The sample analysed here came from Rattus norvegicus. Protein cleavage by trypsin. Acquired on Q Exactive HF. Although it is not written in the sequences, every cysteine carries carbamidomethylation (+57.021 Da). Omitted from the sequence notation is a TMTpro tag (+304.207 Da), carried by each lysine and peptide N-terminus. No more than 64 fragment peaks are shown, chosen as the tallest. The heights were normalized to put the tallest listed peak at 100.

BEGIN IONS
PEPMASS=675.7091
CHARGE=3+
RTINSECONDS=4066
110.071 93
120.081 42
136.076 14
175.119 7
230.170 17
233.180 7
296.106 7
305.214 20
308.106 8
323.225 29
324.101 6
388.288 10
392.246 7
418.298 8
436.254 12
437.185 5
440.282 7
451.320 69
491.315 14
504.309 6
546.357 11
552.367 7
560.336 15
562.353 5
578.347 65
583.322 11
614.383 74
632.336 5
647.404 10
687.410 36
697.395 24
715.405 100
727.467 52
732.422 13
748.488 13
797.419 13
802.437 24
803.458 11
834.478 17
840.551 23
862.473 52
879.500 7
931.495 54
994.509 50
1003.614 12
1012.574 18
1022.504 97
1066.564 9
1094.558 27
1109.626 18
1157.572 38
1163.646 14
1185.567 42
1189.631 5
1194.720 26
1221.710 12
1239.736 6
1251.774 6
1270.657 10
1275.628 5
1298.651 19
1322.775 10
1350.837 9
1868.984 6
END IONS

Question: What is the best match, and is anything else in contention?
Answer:
#1 SVSHFCYLLYK: confident

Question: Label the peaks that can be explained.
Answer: immonium H at 110.071, immonium F at 120.081, immonium Y at 136.076, int(CY-CO) at 296.106, cleaved tag at 305.214, int(FC) at 308.106, int(CY) at 324.101, b1 at 392.246, int(CYL) at 437.185, y1 at 451.320, b2 at 491.315, b3-H2O at 560.336, b3 at 578.347, y2 at 614.383, a4 at 687.410, b4-H2O at 697.395, b4 at 715.405, y3 at 727.467, a5 at 834.478, y4 at 840.551, b5 at 862.473, a6 at 994.509, y5 at 1003.614, b6 at 1022.504, a7 at 1157.572, y6 at 1163.646, b7 at 1185.567, a8 at 1270.657, b8 at 1298.651

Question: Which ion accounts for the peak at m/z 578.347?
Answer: m/z 578.347 is identified as b3, representing the first 3 residues (SVS), charge 1+.

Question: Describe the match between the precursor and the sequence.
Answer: With a calculated m/z of 675.7090, the error comes to +0.2 ppm.